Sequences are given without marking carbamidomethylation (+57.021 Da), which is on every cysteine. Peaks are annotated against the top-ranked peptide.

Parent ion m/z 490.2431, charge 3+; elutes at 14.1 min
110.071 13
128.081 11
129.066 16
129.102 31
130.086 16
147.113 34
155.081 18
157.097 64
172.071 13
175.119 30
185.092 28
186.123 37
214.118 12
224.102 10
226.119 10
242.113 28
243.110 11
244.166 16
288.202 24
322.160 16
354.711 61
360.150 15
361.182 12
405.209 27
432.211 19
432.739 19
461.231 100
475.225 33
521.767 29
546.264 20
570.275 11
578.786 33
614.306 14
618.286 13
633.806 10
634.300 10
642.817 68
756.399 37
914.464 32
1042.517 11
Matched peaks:
129.066 GA internal
129.102 y1-H2O+
130.086 y1-NH3+
147.113 y1+
155.081 PG internal
157.097 a2+
172.071 NG internal
185.092 b2+
214.118 a3+
224.102 b3-H2O+
226.119 PGA internal
242.113 b3+
243.110 GAN internal
461.231 y15+++
475.225 b11-NH3++
521.767 y11++
570.275 y12-NH3++
578.786 y12++
614.306 y13++
633.806 y14-H2O++
634.300 y14-NH3++
642.817 y14++
756.399 y7+
914.464 y9+
1042.517 y11+
Putative peptide: SPGANGAGTPRPGSDK 90%
Formula: C59H97N21O23; Calculated monoisotopic mass: 1467.7066 Da; Precursor error: +0.6 ppm; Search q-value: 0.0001; Residues the ladder does not order: G6-A7, G8-T9, P10-D15

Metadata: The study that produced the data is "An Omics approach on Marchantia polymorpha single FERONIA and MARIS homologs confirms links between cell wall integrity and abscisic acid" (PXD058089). The sample under study is from Marchantia polymorpha. Conditions of this sample: run type: fraction series; material: thallus with rhizoids; pooled conditions: Tak-1, Tak-2, Mpfer-1, Mpmri-1; extract: strong cation exchange fractionation; fraction: SCX fraction 7. Protein digestion was performed with trypsin. How were the spectra acquired? On Q Exactive Plus, using HCD.